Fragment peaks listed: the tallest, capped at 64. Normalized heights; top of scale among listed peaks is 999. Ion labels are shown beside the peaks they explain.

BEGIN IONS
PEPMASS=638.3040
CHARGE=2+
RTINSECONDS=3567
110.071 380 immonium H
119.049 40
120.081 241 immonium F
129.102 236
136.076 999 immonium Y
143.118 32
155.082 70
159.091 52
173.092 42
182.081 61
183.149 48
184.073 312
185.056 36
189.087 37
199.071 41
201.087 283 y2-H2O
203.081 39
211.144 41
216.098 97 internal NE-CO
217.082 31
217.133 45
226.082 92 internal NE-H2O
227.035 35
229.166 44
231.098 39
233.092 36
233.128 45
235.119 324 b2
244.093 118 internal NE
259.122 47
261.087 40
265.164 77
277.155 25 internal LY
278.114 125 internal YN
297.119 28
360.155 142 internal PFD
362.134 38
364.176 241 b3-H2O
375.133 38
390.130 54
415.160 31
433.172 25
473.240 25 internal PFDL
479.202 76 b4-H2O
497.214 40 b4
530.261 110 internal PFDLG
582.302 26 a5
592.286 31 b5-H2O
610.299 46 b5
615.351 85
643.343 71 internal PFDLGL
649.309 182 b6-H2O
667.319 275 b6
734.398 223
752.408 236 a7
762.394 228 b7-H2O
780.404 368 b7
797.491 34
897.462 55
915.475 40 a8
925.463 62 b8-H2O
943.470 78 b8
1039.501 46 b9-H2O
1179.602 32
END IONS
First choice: HPFDLGLYNEA
Chance of being right: 0.99
Precursor error: +0.2 ppm
Explained intensity: 70%
Species: Homo sapiens
Neutral mass: 1274.593 Da

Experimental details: The sample material stems from Homo sapiens. Sample conditions: material: lung tumor tissue; clinical group: non-small cell lung carcinoma; extract: MHC class I immunoprecipitation (W6/32), eluted peptides. Measurement was carried out with no protease digestion. Instrument for these spectra: orbitrap.